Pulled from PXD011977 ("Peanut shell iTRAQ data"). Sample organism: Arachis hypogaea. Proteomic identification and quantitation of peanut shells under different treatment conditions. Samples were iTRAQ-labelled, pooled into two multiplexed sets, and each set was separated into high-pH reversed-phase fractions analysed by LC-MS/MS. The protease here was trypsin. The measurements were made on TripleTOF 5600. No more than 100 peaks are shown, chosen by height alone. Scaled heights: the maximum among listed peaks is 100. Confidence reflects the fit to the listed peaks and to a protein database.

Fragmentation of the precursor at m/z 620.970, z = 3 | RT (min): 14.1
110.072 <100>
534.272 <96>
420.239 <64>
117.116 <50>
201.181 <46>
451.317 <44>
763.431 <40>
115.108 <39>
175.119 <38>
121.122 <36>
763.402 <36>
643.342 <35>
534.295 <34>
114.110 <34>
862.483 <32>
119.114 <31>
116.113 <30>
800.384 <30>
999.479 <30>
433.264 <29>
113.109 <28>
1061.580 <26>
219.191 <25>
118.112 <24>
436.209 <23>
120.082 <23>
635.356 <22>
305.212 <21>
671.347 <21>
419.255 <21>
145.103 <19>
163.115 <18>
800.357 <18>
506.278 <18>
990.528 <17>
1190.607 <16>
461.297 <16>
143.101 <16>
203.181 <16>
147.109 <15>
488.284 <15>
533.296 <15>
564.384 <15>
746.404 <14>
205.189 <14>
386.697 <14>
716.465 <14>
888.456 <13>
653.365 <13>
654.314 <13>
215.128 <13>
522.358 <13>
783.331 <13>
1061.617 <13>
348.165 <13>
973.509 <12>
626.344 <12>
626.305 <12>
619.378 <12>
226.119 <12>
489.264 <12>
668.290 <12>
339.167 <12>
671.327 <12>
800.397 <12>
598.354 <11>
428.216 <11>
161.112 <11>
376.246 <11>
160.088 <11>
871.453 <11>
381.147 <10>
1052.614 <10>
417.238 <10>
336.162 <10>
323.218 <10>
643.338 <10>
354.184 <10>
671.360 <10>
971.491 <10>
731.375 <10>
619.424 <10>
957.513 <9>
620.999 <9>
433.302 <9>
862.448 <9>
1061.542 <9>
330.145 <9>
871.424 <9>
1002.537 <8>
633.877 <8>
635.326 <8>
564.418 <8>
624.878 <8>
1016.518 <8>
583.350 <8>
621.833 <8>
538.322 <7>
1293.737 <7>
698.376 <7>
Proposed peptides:
1. [iTRAQ8plex]-DNHEAQVQFALER 99%
Elemental formula: C73[13C]7H125N24[15N]O26
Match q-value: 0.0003
Observed mass: 1859.888 Da
Order not shown by the fragments: L11-E12
Ions assigned:
* 175.119 = y1 +R
* 417.238 = y3 +LE
* 488.284 = y4 +A
* 635.356 = y5 +F
* 763.402 = y6 +Q
* 862.483 = y7 +V
* 990.528 = y8 +Q
* 1061.580 = y9 +A
* 1190.607 = y10 +E
* 420.239 = b1 +[iTRAQ8plex]-D
* 534.272 = b2 +N
* 671.347 = b3 +H
* 800.384 = b4 +E
* 871.424 = b5 +A
* 436.209 = b5++
* 999.479 = b6 +Q
* 973.509 = y8-NH3
* 654.314 = b3-NH3
* 506.278 = a2
* 643.342 = a3
* 971.491 = a6
* 428.216 = internal-EAQV
* 110.072 = imm H
* 305.212 = whole tag
* 113.109 = reporter
* 114.110 = reporter
* 115.108 = reporter
* 116.113 = reporter
* 117.116 = reporter
* 118.112 = reporter
* 119.114 = reporter
* 121.122 = reporter